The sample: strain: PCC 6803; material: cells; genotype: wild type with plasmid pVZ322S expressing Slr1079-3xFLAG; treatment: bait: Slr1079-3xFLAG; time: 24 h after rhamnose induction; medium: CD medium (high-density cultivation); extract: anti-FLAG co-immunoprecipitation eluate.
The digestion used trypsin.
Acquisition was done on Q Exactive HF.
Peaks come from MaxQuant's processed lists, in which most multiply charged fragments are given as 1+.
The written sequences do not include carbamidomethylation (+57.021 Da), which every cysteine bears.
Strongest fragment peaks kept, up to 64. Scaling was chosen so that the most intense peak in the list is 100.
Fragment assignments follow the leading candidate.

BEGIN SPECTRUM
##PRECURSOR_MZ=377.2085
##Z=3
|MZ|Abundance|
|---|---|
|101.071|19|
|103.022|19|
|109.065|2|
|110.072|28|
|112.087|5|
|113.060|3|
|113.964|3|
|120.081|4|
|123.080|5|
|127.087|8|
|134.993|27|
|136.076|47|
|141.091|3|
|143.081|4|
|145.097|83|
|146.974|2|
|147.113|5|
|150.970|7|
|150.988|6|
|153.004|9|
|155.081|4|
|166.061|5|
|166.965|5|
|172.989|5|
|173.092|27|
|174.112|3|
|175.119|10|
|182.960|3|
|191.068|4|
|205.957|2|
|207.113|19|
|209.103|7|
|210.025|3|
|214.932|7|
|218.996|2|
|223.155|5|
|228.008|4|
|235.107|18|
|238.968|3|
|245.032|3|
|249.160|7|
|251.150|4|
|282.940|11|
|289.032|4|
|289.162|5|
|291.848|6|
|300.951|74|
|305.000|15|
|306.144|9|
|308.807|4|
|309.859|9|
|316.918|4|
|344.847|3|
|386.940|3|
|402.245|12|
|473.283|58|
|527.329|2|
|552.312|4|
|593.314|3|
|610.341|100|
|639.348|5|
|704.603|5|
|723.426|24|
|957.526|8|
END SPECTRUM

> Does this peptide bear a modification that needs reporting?
No modification to report.

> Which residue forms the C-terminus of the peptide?
Arginine, symbol R.

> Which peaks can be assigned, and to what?
110.072: Imm-H, 112.087: Imm-R-NH3, 136.076: Imm-Y, 143.081: internal AA, 145.097: a2, 155.081: b2-H2O, 173.092: b2, 175.119: y1, 207.113: internal AY-CO, 209.103: internal HA, 223.155: internal IH-CO, 235.107: internal AY, 251.150: internal IH, 289.162: y2, 306.144: internal AAY, 402.245: y3, 473.283: y4, 593.314: y5-NH3, 610.341: y5, 723.426: y6, 957.526: y8

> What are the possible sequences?
TAAYIHALNR (99%)

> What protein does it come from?
NADP-specific glutamate dehydrogenase (gdhA, P54386), residues 402 to 411.